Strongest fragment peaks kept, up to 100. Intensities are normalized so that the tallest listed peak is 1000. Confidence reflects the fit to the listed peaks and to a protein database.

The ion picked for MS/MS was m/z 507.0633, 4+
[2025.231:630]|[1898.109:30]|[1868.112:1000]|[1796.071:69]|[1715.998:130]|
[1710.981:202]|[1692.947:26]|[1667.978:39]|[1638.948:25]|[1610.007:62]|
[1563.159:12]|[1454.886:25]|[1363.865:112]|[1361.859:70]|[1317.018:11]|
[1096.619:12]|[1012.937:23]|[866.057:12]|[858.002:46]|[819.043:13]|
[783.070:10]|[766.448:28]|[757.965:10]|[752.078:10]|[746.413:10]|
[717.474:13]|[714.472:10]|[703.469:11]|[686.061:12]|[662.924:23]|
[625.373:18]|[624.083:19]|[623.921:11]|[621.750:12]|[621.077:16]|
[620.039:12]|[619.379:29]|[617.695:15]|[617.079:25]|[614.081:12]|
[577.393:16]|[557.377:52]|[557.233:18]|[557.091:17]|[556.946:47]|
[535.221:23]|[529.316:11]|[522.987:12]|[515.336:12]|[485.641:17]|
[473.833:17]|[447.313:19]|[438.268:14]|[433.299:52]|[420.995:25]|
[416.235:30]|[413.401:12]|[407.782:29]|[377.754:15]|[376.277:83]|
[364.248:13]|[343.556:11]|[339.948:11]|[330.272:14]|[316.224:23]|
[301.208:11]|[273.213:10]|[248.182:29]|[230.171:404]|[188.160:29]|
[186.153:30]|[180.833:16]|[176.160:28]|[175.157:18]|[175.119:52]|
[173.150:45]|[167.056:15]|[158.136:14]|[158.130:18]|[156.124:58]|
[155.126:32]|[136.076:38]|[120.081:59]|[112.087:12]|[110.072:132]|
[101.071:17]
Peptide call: [TMT6plex]-ADEK[TMT6plex]K[TMT6plex]FWGK[TMT6plex]
P(correct): 0.90
Modified residues: a TMT 6/10/11-plex tag on the N-terminus, a TMT 6/10/11-plex tag on K4, a TMT 6/10/11-plex tag on K5 and a TMT 6/10/11-plex tag on K9; Precursor mass error: +0.5 ppm; Share of listed intensity explained: 31%; Organism: Bos taurus; Measured neutral mass: 2024.224 Da
Fragment annotation: 120.081 immonium F, 230.171 intact tag, 273.213 a1, 301.208 b1, 376.277 y1, 416.235 b2, 433.299 y2, 619.379 y3, 766.448 y4, 1610.007 y7, 2025.231 prec

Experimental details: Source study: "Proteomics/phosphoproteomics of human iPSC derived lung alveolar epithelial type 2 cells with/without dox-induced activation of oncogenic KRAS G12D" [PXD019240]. Species sampled: Homo sapiens. Sample details: strain: iPSC line with NKX2-1 GFP and SFTPC tdTomato reporters; material: iPSC-derived alveolar epithelial type 2 cells; genotype: doxycycline-inducible KRAS G12D in AAVS1; extract: whole proteome; tmt mix: doxycycline vs vehicle. The peptides result from digestion with trypsin. The instrument in this experiment was Q Exactive HF-X. Multiply charged fragments may be listed at their singly charged m/z, since the data were charge-deconvoluted.